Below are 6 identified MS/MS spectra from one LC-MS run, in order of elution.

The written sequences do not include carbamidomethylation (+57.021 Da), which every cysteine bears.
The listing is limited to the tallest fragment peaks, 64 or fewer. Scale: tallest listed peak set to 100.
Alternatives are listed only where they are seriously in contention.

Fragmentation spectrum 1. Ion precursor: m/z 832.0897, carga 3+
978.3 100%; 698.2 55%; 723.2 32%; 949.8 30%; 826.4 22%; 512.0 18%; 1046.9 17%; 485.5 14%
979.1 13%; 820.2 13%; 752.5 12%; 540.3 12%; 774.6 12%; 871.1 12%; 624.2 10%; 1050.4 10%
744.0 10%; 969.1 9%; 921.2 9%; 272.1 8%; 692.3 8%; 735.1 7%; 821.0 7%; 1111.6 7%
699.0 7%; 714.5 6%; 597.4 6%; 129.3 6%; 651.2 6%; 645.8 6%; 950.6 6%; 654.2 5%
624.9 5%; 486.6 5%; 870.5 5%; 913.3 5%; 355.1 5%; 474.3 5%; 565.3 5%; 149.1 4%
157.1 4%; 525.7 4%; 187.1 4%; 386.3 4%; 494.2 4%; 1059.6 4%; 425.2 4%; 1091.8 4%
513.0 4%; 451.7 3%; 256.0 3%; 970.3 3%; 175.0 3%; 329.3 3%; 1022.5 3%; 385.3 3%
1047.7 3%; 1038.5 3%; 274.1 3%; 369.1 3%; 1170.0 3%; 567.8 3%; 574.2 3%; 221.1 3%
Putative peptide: DASEHGGTTGHPATVEVAVIHRPR [confident]
Modified residues: none
Backbone bonds with an ion: 15 of 23
Taxon: Mycolicibacterium smegmatis
Order not fixed by the main ion series: D1-A2, A13-E16, V17-I20, H21-R22
Fragment matches:
m/z 175.0: y1 +R
m/z 272.1: y2 +P
m/z 565.3: y4 +HR
m/z 723.2: y13^2
m/z 820.2: y15^2 +GH
m/z 870.5: y16^2 +T
m/z 921.2: y17^2 +T
m/z 949.8: y18^2 +G
m/z 978.3: y19^2 +G
m/z 1046.9: y20^2 +H
m/z 698.2: y20^3
m/z 187.1: b2 +DA
m/z 274.1: b3 +S
m/z 540.3: b5 +EH
m/z 597.4: b6 +G
m/z 654.2: b7 +G
m/z 913.3: b10 +TTG
m/z 1050.4: b11 +H
m/z 574.2: b12^2 +P
m/z 774.6: b16^2
m/z 157.1: y1-18
m/z 1059.6: y9-17
m/z 969.1: y19-18^2
m/z 256.0: b3-18
m/z 826.4: prec-18^3

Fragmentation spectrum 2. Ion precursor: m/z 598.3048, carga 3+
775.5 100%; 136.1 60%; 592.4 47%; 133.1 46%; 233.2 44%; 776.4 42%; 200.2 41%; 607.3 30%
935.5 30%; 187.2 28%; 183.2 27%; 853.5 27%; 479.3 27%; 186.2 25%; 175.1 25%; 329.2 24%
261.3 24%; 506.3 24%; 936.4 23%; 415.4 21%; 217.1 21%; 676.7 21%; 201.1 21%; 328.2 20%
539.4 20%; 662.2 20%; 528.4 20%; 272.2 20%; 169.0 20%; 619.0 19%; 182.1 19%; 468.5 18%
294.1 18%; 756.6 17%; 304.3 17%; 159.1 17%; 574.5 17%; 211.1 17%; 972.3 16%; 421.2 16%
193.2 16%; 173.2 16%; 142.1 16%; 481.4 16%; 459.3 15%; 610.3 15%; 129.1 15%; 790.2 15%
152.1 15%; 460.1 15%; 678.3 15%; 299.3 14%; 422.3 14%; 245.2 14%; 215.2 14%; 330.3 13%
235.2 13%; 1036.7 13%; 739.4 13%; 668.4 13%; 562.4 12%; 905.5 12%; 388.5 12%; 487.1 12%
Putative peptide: QVLTDAETDEVLGKM(+15.99)K [confident]
Modified residues: oxidation on M15
Backbone bonds with an ion: 7 of 15
Taxon: Mycolicibacterium smegmatis
Order not fixed by the main ion series: Q1-T4, A6-E7, D9-V11, G13-K14, M15-K16
Fragment matches:
m/z 294.1: y2 +M(+15.99)K
m/z 479.3: y4 +GK
m/z 592.4: y5 +L
m/z 935.5: y8 +DEV
m/z 468.5: y8^2
m/z 1036.7: y9 +T
m/z 619.0: y11^2 +AE
m/z 676.7: y12^2 +D
m/z 129.1: y1-18
m/z 211.1: b2-17
m/z 539.4: b5-18
m/z 739.4: b7-18
m/z 200.2: a2

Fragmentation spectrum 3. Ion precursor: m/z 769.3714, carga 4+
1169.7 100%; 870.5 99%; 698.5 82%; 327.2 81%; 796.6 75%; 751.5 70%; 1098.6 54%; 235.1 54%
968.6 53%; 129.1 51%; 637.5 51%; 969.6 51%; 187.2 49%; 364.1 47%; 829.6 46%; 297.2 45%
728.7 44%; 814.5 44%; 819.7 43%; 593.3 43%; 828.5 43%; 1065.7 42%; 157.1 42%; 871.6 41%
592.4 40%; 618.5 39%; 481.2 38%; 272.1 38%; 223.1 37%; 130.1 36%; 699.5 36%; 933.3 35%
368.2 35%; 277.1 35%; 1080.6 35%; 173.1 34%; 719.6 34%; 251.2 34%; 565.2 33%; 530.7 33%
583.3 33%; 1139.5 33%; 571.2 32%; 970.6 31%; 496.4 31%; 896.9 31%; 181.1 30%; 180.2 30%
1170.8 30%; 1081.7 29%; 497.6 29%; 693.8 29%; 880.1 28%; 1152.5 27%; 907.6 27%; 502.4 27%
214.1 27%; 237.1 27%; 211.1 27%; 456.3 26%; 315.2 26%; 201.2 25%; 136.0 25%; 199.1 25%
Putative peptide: EGGVLHAATDHM(+15.99)GYAEHIAEVGDAEPLLR [confident]
Modified residues: oxidation on M12
Backbone bonds with an ion: 12 of 28
Taxon: Mycolicibacterium smegmatis
Order not fixed by the main ion series: E1-G2, G3-L5, A7-M12, G13-Y14, A15-H17, G22-D23, A24-P26, L27-R29
Fragment matches:
m/z 201.2: y3^2 +LLR
m/z 698.5: y6 +AEP
m/z 870.5: y8 +GD
m/z 969.6: y9 +V
m/z 1098.6: y10 +E
m/z 1169.7: y11 +A
m/z 187.2: b2 +EG
m/z 456.3: b5 +GVL
m/z 593.3: b6 +H
m/z 297.2: b6^2
m/z 618.5: b12^2
m/z 728.7: b14^2 +GY
m/z 896.9: b17^2 +AEH
m/z 157.1: y1-18
m/z 315.2: a4
m/z 828.5: b16^2 or y23^3
m/z 136.0: imm. Y
m/z 699.5: y6 isotope
m/z 871.6: y8 isotope
m/z 970.6: y9 isotope

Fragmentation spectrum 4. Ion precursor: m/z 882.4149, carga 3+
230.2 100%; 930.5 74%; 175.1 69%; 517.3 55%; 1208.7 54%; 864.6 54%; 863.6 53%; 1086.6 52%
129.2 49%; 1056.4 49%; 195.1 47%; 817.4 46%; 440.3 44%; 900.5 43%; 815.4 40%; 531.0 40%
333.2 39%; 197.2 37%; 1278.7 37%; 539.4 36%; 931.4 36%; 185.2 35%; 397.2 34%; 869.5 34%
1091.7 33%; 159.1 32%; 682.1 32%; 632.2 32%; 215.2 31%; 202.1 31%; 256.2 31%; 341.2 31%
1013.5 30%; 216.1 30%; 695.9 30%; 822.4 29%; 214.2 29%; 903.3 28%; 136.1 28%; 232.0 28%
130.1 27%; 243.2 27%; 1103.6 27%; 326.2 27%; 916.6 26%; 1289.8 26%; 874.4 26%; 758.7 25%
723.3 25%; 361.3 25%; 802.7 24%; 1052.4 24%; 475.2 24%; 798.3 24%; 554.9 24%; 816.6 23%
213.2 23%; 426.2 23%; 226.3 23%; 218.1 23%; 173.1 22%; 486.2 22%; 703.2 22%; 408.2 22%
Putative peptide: TQFSAPDDEHEVVIM(+15.99)DYLVHQR [fairly confident]
Modified residues: oxidation on M15
Backbone bonds with an ion: 10 of 21
Taxon: Mycolicibacterium smegmatis
Order not fixed by the main ion series: T1-Q2, F3-S4, D7-V12, V13-M15, Y17-L18, H20-Q21
Fragment matches:
m/z 175.1: y1 +R
m/z 440.3: y3 +HQ
m/z 539.4: y4 +V
m/z 815.4: y6 +YL
m/z 930.5: y7 +D
m/z 1289.8: y10 +VIM(+15.99)
m/z 1056.4: y17^2
m/z 1091.7: y18^2 +A
m/z 1208.7: y20^2 +FS
m/z 230.2: b2 +TQ
m/z 632.2: b6
m/z 1103.6: b19^2
m/z 213.2: b2-17
m/z 517.3: b5-18
m/z 202.1: a2
m/z 136.1: imm. Y
m/z 816.6: y6 isotope
m/z 931.4: y7 isotope

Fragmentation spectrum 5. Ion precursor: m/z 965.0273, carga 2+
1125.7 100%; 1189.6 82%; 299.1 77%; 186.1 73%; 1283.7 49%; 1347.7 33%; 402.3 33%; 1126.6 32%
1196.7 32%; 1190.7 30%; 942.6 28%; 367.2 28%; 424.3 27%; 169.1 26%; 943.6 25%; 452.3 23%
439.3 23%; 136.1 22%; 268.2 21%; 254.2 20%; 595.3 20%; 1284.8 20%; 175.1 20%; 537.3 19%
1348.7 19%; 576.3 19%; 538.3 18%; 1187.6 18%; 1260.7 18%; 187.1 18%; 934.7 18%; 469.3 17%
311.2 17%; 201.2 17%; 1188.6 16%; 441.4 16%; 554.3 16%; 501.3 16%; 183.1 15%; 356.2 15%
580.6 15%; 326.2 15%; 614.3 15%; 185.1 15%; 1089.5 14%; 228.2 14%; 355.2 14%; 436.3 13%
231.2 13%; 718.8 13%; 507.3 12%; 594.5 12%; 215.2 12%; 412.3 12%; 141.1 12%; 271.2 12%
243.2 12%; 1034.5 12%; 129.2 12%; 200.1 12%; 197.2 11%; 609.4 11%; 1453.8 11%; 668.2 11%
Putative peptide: ANLLGLSAPEM(+15.99)TTLVGGLR [confident]
Modified residues: oxidation on M11
Backbone bonds with an ion: 11 of 18
Taxon: Mycolicibacterium smegmatis
Order not fixed by the main ion series: A1-N2, P9-T13, G16-L18
Fragment matches:
m/z 175.1: y1 +R
m/z 402.3: y4 +GGL
m/z 501.3: y5 +V
m/z 614.3: y6 +L
m/z 1189.6: y11
m/z 595.3: y11^2
m/z 1260.7: y12 +A
m/z 1347.7: y13 +S
m/z 186.1: b2 +AN
m/z 299.1: b3 +L
m/z 412.3: b4 +L
m/z 469.3: b5 +G
m/z 169.1: b2-17
m/z 452.3: b5-17
m/z 1196.7: b12-18
m/z 441.4: a5
m/z 554.3: a6
m/z 271.2: a3 or y2-17
m/z 1190.7: y11 isotope
m/z 1348.7: y13 isotope

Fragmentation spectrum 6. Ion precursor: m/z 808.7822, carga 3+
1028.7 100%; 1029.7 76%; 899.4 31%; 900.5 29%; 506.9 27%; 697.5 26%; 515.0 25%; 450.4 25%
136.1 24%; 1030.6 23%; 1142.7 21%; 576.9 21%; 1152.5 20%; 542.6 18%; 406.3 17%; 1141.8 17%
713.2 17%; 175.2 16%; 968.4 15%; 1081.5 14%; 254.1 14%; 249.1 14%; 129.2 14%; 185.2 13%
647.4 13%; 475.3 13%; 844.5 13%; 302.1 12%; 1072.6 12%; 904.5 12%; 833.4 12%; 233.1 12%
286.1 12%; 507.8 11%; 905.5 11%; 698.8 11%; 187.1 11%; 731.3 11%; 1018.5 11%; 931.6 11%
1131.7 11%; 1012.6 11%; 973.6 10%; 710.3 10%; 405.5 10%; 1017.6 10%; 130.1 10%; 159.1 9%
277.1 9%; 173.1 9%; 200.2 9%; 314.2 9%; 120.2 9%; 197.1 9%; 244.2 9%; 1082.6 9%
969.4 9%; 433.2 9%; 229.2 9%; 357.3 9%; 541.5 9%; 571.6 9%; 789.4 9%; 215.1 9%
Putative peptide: M(+15.99)PGGTPSSPALASILPSFPALLRK [fairly confident]
Modified residues: oxidation on M1
Backbone bonds with an ion: 10 of 23
Taxon: Mycolicibacterium smegmatis
Order not fixed by the main ion series: M1-G3, G4-S8, P9-A10, S13-I14, P19-K24
Fragment matches:
m/z 697.5: y6
m/z 844.5: y7 +F
m/z 931.6: y8 +S
m/z 1028.7: y9 +P
m/z 515.0: y9^2
m/z 1141.8: y10 +L
m/z 571.6: y10^2
m/z 302.1: b3 +M(+15.99)PG
m/z 731.3: b8
m/z 899.4: b10 +PA
m/z 1012.6: b11 +L
m/z 542.6: b12^2 +A
m/z 129.2: y1-18
m/z 713.2: b8-18
m/z 1029.7: y9 isotope

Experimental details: This sample is of Mycolicibacterium smegmatis origin. Recorded for this sample: material: whole cells; medium: Middlebrook 7H9; time: mid-exponential phase (OD600 0.8); genotype: wild type. The peptides result from digestion with trypsin. MS/MS acquired on Orbitrap Fusion. Expect fragment mass errors of up to 0.5 m/z.